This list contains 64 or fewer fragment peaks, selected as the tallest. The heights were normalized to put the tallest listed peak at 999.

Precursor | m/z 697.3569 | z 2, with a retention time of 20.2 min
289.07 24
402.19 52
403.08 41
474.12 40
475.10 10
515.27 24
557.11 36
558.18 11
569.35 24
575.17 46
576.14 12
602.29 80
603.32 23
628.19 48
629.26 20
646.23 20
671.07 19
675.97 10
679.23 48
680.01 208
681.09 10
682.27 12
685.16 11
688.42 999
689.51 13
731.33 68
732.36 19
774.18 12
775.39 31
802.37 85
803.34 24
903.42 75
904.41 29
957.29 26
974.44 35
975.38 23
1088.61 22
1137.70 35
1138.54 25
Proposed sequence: QQYATAESLLNR - 0.99
PTMs: none
Mass error: -0.4 ppm
Backbone bonds with an ion: 7 of 11
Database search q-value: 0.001
Protein's organism: Vibrio cholerae
Precursor neutral mass: 1392.699 Da
Stretches of unproven order: Y3-A4, N11-R12
Fragment matches:
  289.07 y2
  474.12 b4-NH3
  475.10 b4-NH3 13C
  515.27 y4
  569.35 y10 2+
  575.17 b5-NH3
  576.14 b5-NH3 13C
  602.29 y5
  603.32 y5 13C
  646.23 b6-NH3
  688.42 precursor-H2O 2+
  731.33 y6
  732.36 y6 13C
  775.39 b7-NH3
  802.37 y7
  803.34 y7 13C
  903.42 y8
  904.41 y8 13C

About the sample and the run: The sample material stems from Vibrio cholerae. Recorded for this sample: strain: N16961 (El Tor O1); material: culture supernatant; genotype: wild type; medium: LB broth; fraction: gel segment 10. Proteolytic enzyme: trypsin. Instrument for these spectra: LTQ Orbitrap Velos. Fragment m/z values are accurate only to about 0.5.